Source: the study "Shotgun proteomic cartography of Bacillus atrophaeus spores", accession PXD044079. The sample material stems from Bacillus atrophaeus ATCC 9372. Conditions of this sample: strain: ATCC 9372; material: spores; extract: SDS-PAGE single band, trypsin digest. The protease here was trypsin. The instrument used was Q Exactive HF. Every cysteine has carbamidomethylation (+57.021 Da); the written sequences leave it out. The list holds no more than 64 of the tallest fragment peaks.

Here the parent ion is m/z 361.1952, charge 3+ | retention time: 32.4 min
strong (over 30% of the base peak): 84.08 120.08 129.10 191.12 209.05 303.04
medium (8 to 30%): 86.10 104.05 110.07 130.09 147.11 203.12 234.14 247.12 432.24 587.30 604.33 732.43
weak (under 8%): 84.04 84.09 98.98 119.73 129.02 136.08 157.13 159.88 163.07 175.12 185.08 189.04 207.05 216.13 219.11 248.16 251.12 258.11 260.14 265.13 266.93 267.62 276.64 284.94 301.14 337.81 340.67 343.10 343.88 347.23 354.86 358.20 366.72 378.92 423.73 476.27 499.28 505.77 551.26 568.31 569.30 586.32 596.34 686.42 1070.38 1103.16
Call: AFMKQELSK
Match probability: 99%
Chemical formula: C48H80N12O14S | Monoisotopic mass: 1080.5638 Da | Precursor mass error: +0.0 ppm | Share of listed intensity explained: 57% | Backbone bonds with an ion: 8 of 8 | Source protein: Glutamyl aminopeptidase (BATR1942_12735, A0ABM5M0B0) | Position in protein: 27-35 | Order taken from the database: none
Identified fragments:
mz,ion
147.11,y1
234.14,y2
347.23,y3
476.27,y4
604.33,y5
732.43,y6
366.72,y6^2
432.24,y7^2
505.77,y8^2
219.11,b2
129.10,y1-18
130.09,y1-17
216.13,y2-18
586.32,y5-18
587.30,y5-17
358.20,y6-17^2
423.73,y7-17^2
191.12,a2
258.11,int. QE
260.14,int. MK
499.28,int. KQEL
84.04,Imm-E-18
84.08,Imm-K-17
86.10,Imm-L/I
104.05,Imm-M
120.08,Imm-F